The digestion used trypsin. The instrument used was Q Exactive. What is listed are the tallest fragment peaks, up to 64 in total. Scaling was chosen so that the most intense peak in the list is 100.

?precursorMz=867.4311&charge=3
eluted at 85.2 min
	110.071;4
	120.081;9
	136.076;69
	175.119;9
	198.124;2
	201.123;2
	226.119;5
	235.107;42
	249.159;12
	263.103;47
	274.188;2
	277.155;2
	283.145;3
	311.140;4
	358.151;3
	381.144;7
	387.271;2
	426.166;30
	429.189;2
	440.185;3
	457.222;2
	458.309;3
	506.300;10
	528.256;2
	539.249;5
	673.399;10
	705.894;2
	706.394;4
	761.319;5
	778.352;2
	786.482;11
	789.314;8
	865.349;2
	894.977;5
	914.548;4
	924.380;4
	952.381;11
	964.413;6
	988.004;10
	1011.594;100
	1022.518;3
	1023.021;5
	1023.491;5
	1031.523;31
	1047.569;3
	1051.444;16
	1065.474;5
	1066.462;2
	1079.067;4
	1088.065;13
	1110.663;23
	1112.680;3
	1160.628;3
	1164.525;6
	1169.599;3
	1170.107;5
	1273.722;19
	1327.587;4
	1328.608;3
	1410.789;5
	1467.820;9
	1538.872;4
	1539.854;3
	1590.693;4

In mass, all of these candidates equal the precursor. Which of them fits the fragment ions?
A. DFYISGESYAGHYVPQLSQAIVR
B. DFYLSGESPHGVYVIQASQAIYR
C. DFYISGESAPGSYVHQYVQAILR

Final answer: A, DFYISGESYAGHYVPQLSQAIVR. Counting the matched b and y ions gives 22 for A, 12 for B and 9 for C.

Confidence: confident, 99%
Ion assignments: 1011.594 = y9 | 136.076 = immonium Y | 263.103 = b2 | 235.107 = a2 | 1031.523 = y19^2 | 426.166 = b3 | 1110.663 = y10 | 1273.722 = y11 | 1088.065 = y20^2 | 249.159 = internal-YI-28 | 786.482 = y7 | 673.399 = y6 | 988.004 = y18^2 | 506.300 = y9^2 | 120.081 = immonium F | 1467.820 = y13 | 175.119 = y1 | 226.119 = internal-PQ | 1170.107 = y21^2 iso1 | 1410.789 = y12 | 894.977 = y16^2 | 1023.021 = y19-18^2 iso1 | 539.249 = b4 | 311.140 = internal-FY | 110.071 = immonium H | 914.548 = y8 | 1079.067 = y20-18^2 | 358.151 = internal-GHY | 283.145 = internal-FY-28 | 1169.599 = y21^2 | 1022.518 = y19-18^2 | 458.309 = y4 | 201.123 = internal-IS | 387.271 = y3 | 705.894 = y12^2 | 277.155 = internal-YI | 457.222 = internal-GHYV | 198.124 = internal-PQ-28 | 429.189 = internal-YAGH | 274.188 = y2